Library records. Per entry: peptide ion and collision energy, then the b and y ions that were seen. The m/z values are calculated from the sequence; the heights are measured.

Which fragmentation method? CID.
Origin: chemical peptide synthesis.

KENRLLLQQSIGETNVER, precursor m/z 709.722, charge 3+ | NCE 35
804.3846: 100 y7
662.3908: 48 b11^2+
1000.0320: 33 y17^2+
605.8488: 26 b10^2+
917.4687: 24 y8
1004.5007: 24 y9
562.3328: 18 b9^2+
618.3206: 17 y5
747.3632: 15 y6
755.4229: 14 b13^2+
867.5411: 14 b7
935.5107: 14 y16^2+
690.9016: 12 b12^2+
498.3035: 11 b8^2+
1132.5593: 9 y10
995.5997: 9 b8
912.5023: 9 b16^2+
754.4570: 8 b6
517.2729: 6 y4
977.0236: 6 b17^2+
434.2742: 4 b7^2+
641.3729: 4 b5
687.3546: 4 y12^2+
630.8126: 4 y11^2+
304.1616: 3 y2
862.9681: 3 b15^2+
377.7321: 3 b6^2+
528.2889: 3 b4
1123.6582: 2 b9
566.7833: 2 y10^2+
403.2299: 2 y3
459.2380: 1 y8^2+
1260.6179: 1 y11
1210.6902: 1 b10
800.4387: 1 y14^2+
502.7540: 1 y9^2+
259.1401: 1 y4^2+
1373.7019: 1 y12
258.1448: 1 b2
372.1878: 1 b3
321.1901: 1 b5^2+
374.1852: 1 y6^2+
1323.7743: 1 b11
1486.7860: 1 y13
1380.7958: 1 b12
202.1186: 1 y3^2+
1509.8384: 1 b13

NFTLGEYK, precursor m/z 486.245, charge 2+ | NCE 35
710.3719: 100 y6
262.1186: 36 b2
609.3243: 21 y5
496.2402: 19 y4
310.1761: 10 y2
429.2238: 8 y7^2+
363.1663: 8 b3
662.3144: 3 b6
857.4404: 2 y7
439.2187: 1 y3
825.3777: 1 b7
355.6896: 1 y6^2+
147.1128: 1 y1
533.2719: 1 b5
305.1658: 1 y5^2+
248.6237: 1 y4^2+

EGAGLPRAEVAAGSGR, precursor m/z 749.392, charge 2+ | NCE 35
684.8707: 100 y15^2+
617.3365: 17 y7
817.4163: 13 y9
881.4476: 12 b9
535.7887: 9 y11^2+
1122.5902: 6 b12
1051.5531: 6 b11
1323.6652: 5 b15
518.2681: 5 y6
980.5160: 5 b10
681.3679: 4 b7
1179.6117: 3 b13
656.3600: 3 y14^2+
447.2310: 3 y5
620.8415: 3 y13^2+
376.1939: 2 y4
592.3307: 2 y12^2+
1266.6437: 2 b14
428.2140: 1 b5
1070.5702: 1 y11
752.4050: 1 b8
526.2802: 1 b11^2+
662.3362: 1 b15^2+
319.1725: 1 y3
315.1299: 1 b4
525.2667: 1 b6
258.1085: 1 b3
973.5174: 1 y10
590.3094: 1 b13^2+
441.2274: 1 b9^2+
487.2623: 1 y10^2+
1183.6542: 1 y12
409.2118: 1 y9^2+
232.1404: 1 y2
1368.7343: 1 y15
746.3792: 1 y8

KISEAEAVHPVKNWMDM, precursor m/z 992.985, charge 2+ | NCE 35
928.9371: 100 y16^2+
918.4591: 24 b16^2+
965.5051: 17 b9
828.4462: 11 b8
824.3430: 9 y6
860.9456: 9 b15^2+
1020.4641: 8 y8
1157.5231: 5 y9
872.3951: 5 y15^2+
795.4254: 5 b14^2+
658.3406: 4 b6
664.3179: 4 y11^2+
1327.6285: 3 y11
1289.7212: 3 b12
1256.5914: 3 y10
1161.6262: 3 b11
729.3777: 2 b7
696.2480: 2 y5
923.4114: 2 y7
728.8392: 2 y12^2+
582.2051: 1 y4
529.2980: 1 b5
1403.7642: 1 b13
702.3857: 1 b13^2+
579.2651: 1 y9^2+
764.3578: 1 y13^2+
581.3168: 1 b11^2+
1527.7083: 1 y13
1456.6711: 1 y12
329.2183: 1 b3
1062.5579: 1 b10
645.3643: 1 b12^2+
396.1258: 1 y3
1743.7830: 1 y15
1656.7509: 1 y14
458.2609: 1 b4
531.7825: 1 b10^2+
1589.8435: 1 b14
483.2562: 1 b9^2+
1720.8839: 1 b15

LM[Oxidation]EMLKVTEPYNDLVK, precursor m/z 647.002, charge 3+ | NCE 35
839.9396: 100 y14^2+
848.4512: 60 y7
424.7292: 56 y7^2+
1091.5475: 16 b9
775.4183: 14 y13^2+
913.4573: 14 y15^2+
634.2939: 13 b5
546.2774: 12 b9^2+
588.3351: 8 y5
977.4938: 8 y8
861.4573: 8 b7
261.1267: 7 b2
709.8981: 7 y12^2+
1078.5415: 6 y9
751.3985: 5 y6
589.3086: 5 y10^2+
790.8704: 5 b13^2+
390.1693: 5 b3
962.5049: 4 b8
521.2098: 4 b4
539.7744: 4 y9^2+
762.3889: 3 b6
481.7561: 3 b8^2+
896.9466: 3 b15^2+
359.2653: 3 y3
474.2922: 2 y4
653.3561: 2 y11^2+
733.3569: 2 b12^2+
594.8038: 2 b10^2+
1177.6100: 1 y10
246.1812: 1 y2
381.6981: 1 b6^2+
376.2029: 1 y6^2+
489.2505: 1 y8^2+